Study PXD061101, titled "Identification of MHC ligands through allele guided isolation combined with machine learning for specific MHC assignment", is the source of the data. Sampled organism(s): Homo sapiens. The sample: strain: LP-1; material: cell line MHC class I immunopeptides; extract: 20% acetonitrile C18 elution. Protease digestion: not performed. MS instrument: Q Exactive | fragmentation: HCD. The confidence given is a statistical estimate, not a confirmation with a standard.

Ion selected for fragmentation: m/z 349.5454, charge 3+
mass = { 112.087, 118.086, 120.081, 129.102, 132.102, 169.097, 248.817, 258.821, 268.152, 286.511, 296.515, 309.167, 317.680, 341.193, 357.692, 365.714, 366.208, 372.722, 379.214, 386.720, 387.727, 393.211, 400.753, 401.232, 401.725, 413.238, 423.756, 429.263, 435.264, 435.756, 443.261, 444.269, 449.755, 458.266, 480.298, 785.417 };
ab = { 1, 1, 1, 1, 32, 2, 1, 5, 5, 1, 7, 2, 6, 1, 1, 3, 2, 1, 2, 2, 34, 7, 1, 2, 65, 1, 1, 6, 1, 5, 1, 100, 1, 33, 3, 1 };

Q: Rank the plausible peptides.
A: SPRHRPALL (99%)

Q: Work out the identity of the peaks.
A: 401.73 [b(7)++], 458.27 [b(8)++], 132.10 [y(1)], 393.21 [b(7)-NH3++], 317.68 [b(5)++], 480.30 [y(8)++], 366.21 [b(6)++], 169.10 [internal-PA], 309.17 [b(5)-NH3++], 449.76 [b(8)-NH3++], 341.19 [b(3)], 112.09 [Imm-R-NH3], 785.42 [b(7)-NH3], 357.69 [b(6)-NH3++]